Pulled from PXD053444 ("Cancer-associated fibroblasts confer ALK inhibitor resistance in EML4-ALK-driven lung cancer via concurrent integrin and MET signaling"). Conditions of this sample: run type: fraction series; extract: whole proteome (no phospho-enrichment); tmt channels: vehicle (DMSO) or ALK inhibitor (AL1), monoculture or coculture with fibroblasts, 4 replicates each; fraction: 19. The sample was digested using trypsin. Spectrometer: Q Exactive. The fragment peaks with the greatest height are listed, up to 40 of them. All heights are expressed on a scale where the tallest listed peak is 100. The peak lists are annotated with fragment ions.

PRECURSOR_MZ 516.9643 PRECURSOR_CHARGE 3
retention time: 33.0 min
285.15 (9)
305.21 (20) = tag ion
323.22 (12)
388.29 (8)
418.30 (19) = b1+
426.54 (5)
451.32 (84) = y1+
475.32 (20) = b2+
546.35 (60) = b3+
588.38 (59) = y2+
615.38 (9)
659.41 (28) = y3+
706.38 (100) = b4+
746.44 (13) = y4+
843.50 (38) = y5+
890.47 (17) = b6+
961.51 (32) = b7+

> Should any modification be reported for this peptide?
Yep: a TMTpro tag on the N-terminus, carbamidomethylation on C4 and a TMTpro tag on K9.

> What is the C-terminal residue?
Lysine (K)

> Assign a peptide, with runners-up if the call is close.
1. (tmtpro)-IGAC(cam)PSAHK(tmtpro): 99%

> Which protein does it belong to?
Prosaposin (PSAP, P07602), residues 479 to 487.

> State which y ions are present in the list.
y1, y2, y3, y4 and y5.

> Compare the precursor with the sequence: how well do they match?
m/z calculated: 516.9653. Resulting error: -1.8 ppm.

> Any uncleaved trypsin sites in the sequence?
Missed sites: 0.